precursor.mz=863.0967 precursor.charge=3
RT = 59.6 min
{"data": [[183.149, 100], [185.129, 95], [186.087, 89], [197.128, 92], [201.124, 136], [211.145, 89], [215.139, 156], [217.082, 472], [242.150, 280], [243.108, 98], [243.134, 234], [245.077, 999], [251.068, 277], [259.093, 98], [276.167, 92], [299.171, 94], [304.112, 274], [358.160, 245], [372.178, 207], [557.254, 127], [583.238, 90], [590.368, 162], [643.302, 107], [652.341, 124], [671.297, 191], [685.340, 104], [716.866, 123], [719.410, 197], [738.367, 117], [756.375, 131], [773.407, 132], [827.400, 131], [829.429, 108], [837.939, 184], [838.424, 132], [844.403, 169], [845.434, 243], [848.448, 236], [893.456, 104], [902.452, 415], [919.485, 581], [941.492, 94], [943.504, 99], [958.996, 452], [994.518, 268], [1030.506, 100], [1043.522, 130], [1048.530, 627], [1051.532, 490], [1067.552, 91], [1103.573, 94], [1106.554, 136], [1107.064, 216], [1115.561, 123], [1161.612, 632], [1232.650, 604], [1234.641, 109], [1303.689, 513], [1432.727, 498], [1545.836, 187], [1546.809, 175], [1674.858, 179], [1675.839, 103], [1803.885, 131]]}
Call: DELQNALEEIEAALEAEESKVTR
Confidence: near certain, 99%
PTMs: none | Elemental formula: C108H179N29O44 | Theoretical neutral mass: 2586.2661 Da | Precursor mass error: +0.8 ppm | Source protein: Myosin motor domain-containing protein (pdam_00004233, A0A3M6UH47) | Position in protein: 1524-1546
Marked peaks: [(276.167, "y2 +TR"), (590.368, "y5 +SKV"), (719.410, "y6 +E"), (848.448, "y7 +E"), (919.485, "y8 +A"), (1048.530, "y9 +E"), (1161.612, "y10 +L"), (1232.650, "y11 +A"), (1303.689, "y12 +A"), (652.341, "y12^2"), (1432.727, "y13 +E"), (716.866, "y13^2"), (1545.836, "y14 +I"), (773.407, "y14^2"), (1674.858, "y15 +E"), (837.939, "y15^2"), (1803.885, "y16 +E"), (902.452, "y16^2"), (958.996, "y17^2 +L"), (994.518, "y18^2 +A"), (1051.532, "y19^2 +N"), (1115.561, "y20^2 +Q"), (245.077, "b2 +DE"), (358.160, "b3 +L"), (671.297, "b6 +QNA"), (1030.506, "y9-18"), (829.429, "y15-17^2"), (893.456, "y16-18^2"), (1106.554, "y20-18^2"), (1107.064, "y20-17^2"), (583.238, "b5-17"), (217.082, "a2"), (643.302, "a6"), (185.129, "int(AL)"), (186.087, "int(NA)"), (201.124, "int(VT)"), (215.139, "int(EL-28)"), (242.150, "int(LQ)"), (243.108, "int(QN)"), (243.134, "int(EL)"), (259.093, "int(EE)"), (299.171, "int(NAL)"), (372.178, "int(LEE)")]

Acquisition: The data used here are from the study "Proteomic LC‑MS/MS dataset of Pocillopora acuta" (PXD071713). Organism(s): Pocillopora acuta. Pools of 10 larvae extracted with TFA and neutralised with Tris, reduced (TCEP), alkylated (chloroacetamide), trypsin-digested and C18-desalted. NanoLC on CSH C18 with a 45 min gradient, Q Exactive HF, positive ESI, Top20 DDA. The sample was digested using trypsin. These are HCD spectra acquired on Q Exactive HF.